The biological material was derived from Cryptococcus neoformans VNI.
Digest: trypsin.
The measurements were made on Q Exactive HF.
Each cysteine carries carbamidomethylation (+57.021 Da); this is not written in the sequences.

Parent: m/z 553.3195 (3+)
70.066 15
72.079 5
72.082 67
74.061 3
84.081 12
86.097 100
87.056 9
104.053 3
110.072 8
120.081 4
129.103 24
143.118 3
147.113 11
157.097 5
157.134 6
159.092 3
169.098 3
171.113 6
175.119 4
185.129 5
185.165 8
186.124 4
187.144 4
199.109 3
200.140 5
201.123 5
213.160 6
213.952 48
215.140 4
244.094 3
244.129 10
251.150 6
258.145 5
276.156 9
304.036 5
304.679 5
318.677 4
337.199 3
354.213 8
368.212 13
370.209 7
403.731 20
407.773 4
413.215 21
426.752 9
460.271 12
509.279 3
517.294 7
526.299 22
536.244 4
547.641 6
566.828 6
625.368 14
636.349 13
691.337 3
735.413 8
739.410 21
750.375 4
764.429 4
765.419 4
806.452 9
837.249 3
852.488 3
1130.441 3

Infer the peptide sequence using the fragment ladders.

Neutral precursor mass: 1656.937 Da, from m/z 553.3195 at charge 3+.

From the C-terminus, the y series, with water plus one proton (19.018) as its origin:
y1 147.113: +128.095 = K
y2 276.156: +129.043 = E
y3 413.215: +137.059 = H
y4 526.299: +113.084 = L/I
y5 625.368: +99.069 = V
y6 739.410: +114.042 = N
y7 852.488: +113.078 = L/I
Last y -> MH+ (whole peptide): 805.46 = unidentified residues

b series from the N-terminal end, starting value H+ (1.007):
b2 200.140: +199.133 = a gap that fits A + K (order open)
b3 337.199: +137.059 = H
b(n) 636.349: +299.150 = a gap that fits L/I + W (order open)
b(n) 735.413: +99.064 = V
b(n) 806.452: +71.039 = A

These steps get as far as (199.133 Da)H(299.150 Da)VALNVLHEK, leaving the gaps open. L = Leu or Ile.

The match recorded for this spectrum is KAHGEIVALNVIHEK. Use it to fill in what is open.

199.133 Da is KA, whose residues add up to 199.132.
299.150 Da is GEI, whose residues add up to 299.148.
The peptide's calculated mass is 1656.931 Da.

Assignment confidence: 99%
Fragment ions: 147.113 (y1), 74.061 (y1^2), 276.156 (y2), 413.215 (y3), 526.299 (y4), 625.368 (y5), 739.410 (y6), 370.209 (y6^2), 852.488 (y7), 426.752 (y7^2), 765.419 (y14^2), 200.140 (b2), 337.199 (b3), 636.349 (b6), 318.677 (b6^2), 735.413 (b7), 368.212 (b7^2), 806.452 (b8), 403.731 (b8^2), 460.271 (b9^2), 517.294 (b10^2), 566.828 (b11^2), 129.103 (y1-H2O), 258.145 (y2-H2O), 547.641 (precursor-NH3^3), 143.118 (internal VA-CO), 157.134 (internal AL-CO), 171.113 (internal VA), 185.129 (internal AL), 185.165 (internal IV-CO), 213.160 (internal IV), 251.150 (internal IH), 72.082 (imm(V)), 84.081 (imm(K-NH3)), 86.097 (imm(L/I)), 87.056 (imm(N)), 110.072 (imm(H))